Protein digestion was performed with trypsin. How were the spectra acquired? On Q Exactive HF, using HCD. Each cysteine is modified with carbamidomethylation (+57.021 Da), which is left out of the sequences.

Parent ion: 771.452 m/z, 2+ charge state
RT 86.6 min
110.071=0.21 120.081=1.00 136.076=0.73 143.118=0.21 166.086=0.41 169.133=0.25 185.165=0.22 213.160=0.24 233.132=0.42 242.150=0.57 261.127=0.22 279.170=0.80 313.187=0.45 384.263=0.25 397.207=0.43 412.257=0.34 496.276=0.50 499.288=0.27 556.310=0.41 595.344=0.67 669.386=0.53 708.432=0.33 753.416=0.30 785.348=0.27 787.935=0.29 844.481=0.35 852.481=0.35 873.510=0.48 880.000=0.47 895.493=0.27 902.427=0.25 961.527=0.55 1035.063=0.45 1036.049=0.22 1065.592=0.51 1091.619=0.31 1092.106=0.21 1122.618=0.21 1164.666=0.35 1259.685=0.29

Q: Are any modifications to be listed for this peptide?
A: No, there is none to report.

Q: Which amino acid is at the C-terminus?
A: F, that is, phenylalanine.

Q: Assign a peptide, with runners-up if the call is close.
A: GIAAVSGIPLGEVVLF - 99%

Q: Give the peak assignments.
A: 120.081: imm. F, 279.170: y2, 595.344: int(PLGEVV), 242.150: b3, 669.386: b8, 1065.592: b12, 496.276: int(PLGEV), 873.510: y8, 313.187: b4, 397.207: int(PLGE), 556.310: b7, 166.086: y1, 1164.666: b13, 412.257: b5, 499.288: b6, 384.263: a5, 213.160: int(VL), 185.165: int(VL-CO), 143.118: a2